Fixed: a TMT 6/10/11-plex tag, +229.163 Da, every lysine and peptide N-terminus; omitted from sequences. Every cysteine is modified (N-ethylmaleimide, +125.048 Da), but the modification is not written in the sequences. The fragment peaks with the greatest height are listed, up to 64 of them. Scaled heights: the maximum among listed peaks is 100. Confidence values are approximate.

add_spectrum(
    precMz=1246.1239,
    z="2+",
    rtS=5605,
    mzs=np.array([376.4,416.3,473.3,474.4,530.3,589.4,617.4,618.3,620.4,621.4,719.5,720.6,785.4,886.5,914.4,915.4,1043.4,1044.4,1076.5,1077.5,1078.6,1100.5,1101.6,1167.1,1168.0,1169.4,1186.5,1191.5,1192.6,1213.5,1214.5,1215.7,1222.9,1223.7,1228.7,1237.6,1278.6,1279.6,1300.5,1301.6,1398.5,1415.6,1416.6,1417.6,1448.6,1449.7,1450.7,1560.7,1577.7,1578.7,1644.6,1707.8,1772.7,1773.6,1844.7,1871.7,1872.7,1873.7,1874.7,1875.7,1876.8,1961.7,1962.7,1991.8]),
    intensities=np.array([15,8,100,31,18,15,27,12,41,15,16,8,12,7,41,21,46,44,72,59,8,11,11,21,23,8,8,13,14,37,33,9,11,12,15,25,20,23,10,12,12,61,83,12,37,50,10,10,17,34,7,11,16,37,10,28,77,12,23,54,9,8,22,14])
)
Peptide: WNSPAEEGLSDCEVFPK (99%)
Monoisotopic mass: 2490.2143 Da
Precursor mass error: +7.6 ppm
Bonds covered: 14 of 16
Source protein: Heat shock 70 kDa protein 4 (Hspa4, Q61316)
Protein positions: 406-422
Species: Mus musculus
Measured neutral mass: 2490.233 Da
Interpreted peaks:
ion	m/z
y2	473.3
y6	1076.5
b11	1415.6
y6 iso1	1077.5
b7	1043.4
y3	620.4
b6	914.4
y10	1448.6
b9	1213.5
b9 iso1	1214.5
y2 iso1	474.4
b14	1871.7
b3	617.4
b6 iso1	915.4
y8	1278.6
b2	530.3
y11	1577.7
y4	719.5
b13	1772.7
y1	376.4
a3	589.4
y3 iso1	621.4
y7	1191.5
b5	785.4
b3 iso1	618.3
b8	1100.5
y11-17	1560.7
b10	1300.5
b1	416.3
y4 iso1	720.6
a6	886.5

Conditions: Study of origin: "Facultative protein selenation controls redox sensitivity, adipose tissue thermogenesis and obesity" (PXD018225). Taxon: Mus musculus. Proteins were subjected to digestion with trypsin. The measurements used LTQ Orbitrap Velos as the mass spectrometer and CID for fragmentation. Fragment masses are of low resolution, good to about 0.5 m/z.